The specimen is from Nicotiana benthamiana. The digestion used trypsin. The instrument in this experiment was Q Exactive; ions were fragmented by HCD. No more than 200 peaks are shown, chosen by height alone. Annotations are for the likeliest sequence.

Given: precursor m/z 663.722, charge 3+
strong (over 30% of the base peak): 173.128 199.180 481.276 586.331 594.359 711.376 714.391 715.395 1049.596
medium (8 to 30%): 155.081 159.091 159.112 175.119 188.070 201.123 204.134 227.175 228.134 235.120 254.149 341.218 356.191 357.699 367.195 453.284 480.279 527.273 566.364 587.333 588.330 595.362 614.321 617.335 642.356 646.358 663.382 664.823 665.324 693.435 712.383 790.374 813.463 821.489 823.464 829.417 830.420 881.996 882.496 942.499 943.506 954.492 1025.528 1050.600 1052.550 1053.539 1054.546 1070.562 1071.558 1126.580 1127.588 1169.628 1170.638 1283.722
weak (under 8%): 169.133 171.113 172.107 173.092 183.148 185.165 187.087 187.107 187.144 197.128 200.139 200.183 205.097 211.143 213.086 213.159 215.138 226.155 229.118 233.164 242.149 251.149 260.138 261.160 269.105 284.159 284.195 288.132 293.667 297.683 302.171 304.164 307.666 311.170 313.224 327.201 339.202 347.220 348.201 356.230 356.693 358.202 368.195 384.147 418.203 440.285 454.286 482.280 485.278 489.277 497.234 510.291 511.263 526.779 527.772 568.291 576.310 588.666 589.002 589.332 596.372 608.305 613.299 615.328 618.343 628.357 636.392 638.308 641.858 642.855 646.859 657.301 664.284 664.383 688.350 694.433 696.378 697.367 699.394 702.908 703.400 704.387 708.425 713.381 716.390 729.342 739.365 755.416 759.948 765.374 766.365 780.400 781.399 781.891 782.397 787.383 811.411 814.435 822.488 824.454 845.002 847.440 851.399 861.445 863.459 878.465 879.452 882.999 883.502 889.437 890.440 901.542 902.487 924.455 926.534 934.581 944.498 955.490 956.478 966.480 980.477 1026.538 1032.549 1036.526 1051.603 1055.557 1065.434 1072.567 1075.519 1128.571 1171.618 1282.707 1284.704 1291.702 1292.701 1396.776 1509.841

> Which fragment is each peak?
| m/z | ion |
|---|---|
| 204.134 | y2 +GK |
| 367.195 | y3 +Y |
| 480.279 | y4 +L |
| 617.335 | y5 +H |
| 714.391 | y6 +P |
| 357.699 | y6++ |
| 829.417 | y7 +D |
| 942.499 | y8 +I |
| 1070.562 | y9 +Q |
| 1169.628 | y10 +V |
| 1282.707 | y11 +L |
| 641.858 | y11++ |
| 1509.841 | y14 +GGL |
| 755.416 | y14++ |
| 881.996 | y17++ +PGV |
| 588.330 | y17+++ |
| 227.175 | b2 +IL |
| 594.359 | b7 |
| 187.107 | y2-NH3 |
| 697.367 | y6-NH3 |
| 811.411 | y7-H2O |
| 1052.550 | y9-H2O |
| 1053.539 | y9-NH3 |
| 526.779 | y9-H2O++ |
| 527.273 | y9-NH3++ |
| 576.310 | y10-H2O++ |
| 824.454 | y16-H2O++ |
| 199.180 | a2 |
| 566.364 | a7 |
| 228.134 | int(GGL) |
| 254.149 | int(PGV) |
| 284.195 | int(GLL) |
| 311.170 | int(PGVG) |
| 327.201 | int(VGGL) |
| 341.218 | int(LVQ) |
| 348.201 | int(PHL) |
| 368.195 | int(PGVGG) |
| 481.276 | int(PGVGGL) |
| 511.263 | int(PHLY) |
| 200.183 | a2 M+1 |
| 358.202 | y6++ M+1 |
| 482.280 | int(PGVGGL) M+1 |
| 527.772 | y9-NH3++ M+1 |
| 588.666 | y17+++ M+1 |
| 589.002 | y17+++ M+2 |
| 589.332 | y17+++ M+3 |
| 595.362 | b7 M+1 |
| 618.343 | y5 M+1 |
| 715.395 | y6 M+1 |
| 830.420 | y7 M+1 |
| 882.496 | y17++ M+1 |
| 882.999 | y17++ M+2 |
| 883.502 | y17++ M+3 |
| 943.506 | y8 M+1 |
| 1054.546 | y9-NH3 M+1 |
| 1055.557 | y9-NH3 M+2 |
| 1071.558 | y9 M+1 |
| 1072.567 | y9 M+2 |
| 1170.638 | y10 M+1 |

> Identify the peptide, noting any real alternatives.
#1 ILPGVGGLLVQIDPHLYGK: 0.99